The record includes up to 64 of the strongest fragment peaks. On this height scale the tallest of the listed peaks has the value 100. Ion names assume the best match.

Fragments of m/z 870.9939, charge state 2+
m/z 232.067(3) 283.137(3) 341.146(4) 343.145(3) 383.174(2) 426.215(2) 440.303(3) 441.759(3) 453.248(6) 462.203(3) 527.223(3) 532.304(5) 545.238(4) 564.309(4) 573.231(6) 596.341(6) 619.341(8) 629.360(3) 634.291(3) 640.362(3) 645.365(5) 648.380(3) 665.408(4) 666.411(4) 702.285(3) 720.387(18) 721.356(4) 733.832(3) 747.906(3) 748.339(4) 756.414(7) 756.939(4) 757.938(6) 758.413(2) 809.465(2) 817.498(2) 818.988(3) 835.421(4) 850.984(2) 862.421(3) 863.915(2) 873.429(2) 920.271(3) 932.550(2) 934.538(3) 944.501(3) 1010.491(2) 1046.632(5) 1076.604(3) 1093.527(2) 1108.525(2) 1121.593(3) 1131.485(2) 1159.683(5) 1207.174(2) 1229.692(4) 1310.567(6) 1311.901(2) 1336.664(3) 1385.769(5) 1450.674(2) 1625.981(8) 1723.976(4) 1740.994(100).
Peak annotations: {"y_5": 532.304, "y_6": 619.341, "y_7": 720.387, "y_9": 932.550, "y_11": 1159.683, "y_14^2": 756.939, "y_15": 1625.981, "b_7": 809.465, "b_5-H2O": 564.309, "b_11-H2O^2": 596.341, "p": 1740.994}
Rank 1: DLKPQNILVTSSGQIK
Reliability: 0.90
Close rivals: none in contention
Modifications: none | Formula: C76H133N21O25 | Calculated monoisotopic mass: 1739.9781 Da | Share of listed intensity explained: 48% | Cleavages seen: 7 of 15 | Observed mass: 1739.973 Da | Order not shown by the fragments: K3-Q5, N6-I7, L8-V9, S12-K16

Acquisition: The sample is from Homo sapiens. For digestion, trypsin was used. Instrument for these spectra: timsTOF Pro. Charge deconvolution was applied to those fragments whose charge was readable.